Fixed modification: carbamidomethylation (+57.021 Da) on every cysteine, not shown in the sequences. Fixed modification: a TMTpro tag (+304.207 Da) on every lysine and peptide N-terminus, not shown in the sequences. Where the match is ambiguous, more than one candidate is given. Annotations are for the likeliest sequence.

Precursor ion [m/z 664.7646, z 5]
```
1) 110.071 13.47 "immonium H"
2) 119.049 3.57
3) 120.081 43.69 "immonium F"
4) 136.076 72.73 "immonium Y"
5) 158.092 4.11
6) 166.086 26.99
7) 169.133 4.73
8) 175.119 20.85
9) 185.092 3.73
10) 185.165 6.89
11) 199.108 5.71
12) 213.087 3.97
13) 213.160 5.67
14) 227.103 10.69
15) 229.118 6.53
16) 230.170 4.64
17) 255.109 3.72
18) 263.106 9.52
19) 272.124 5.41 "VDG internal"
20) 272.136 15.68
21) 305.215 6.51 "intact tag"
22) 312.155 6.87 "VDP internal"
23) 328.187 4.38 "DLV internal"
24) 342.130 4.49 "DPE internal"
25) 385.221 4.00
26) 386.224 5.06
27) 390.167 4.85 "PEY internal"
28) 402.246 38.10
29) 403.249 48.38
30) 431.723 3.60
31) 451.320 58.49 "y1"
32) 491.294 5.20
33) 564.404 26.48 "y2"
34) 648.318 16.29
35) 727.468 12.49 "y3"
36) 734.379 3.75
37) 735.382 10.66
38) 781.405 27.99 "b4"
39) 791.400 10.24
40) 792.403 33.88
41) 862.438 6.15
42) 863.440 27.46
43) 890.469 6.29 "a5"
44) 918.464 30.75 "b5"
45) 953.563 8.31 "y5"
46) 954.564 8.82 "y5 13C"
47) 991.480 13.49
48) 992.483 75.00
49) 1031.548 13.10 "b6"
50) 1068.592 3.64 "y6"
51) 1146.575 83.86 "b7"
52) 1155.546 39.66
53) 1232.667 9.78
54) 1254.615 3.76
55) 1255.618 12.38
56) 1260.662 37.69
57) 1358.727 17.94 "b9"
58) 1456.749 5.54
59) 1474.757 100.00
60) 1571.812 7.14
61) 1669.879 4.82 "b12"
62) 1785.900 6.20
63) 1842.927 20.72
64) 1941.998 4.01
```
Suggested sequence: DFVDHIDLVDPVDGVVLVDPEYLK - 99%
Molecular formula: C141[13C]14H241N29[15N]4O46
Calculated monoisotopic mass: 3318.7885 Da
Error: -0.6 ppm
Backbone bonds with an ion: 11 of 23
Taxon: Rattus norvegicus
Residues the ladder does not order: D1-D4, L8-V9, D10-V12, D13-V18, P20-E21

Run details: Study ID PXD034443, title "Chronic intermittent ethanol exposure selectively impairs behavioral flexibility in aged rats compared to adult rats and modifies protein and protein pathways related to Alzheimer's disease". The sample under study is from Rattus norvegicus. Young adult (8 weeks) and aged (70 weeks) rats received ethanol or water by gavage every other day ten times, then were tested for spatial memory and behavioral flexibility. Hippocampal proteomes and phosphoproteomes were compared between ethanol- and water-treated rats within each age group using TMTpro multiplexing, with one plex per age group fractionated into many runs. Conditions of this sample: material: hippocampus; time: young adult (8 weeks old at start); tmt mix: ethanol gavage and water gavage rats; fraction: 18. Protease: trypsin. Mass spectrometer used: Q Exactive HF.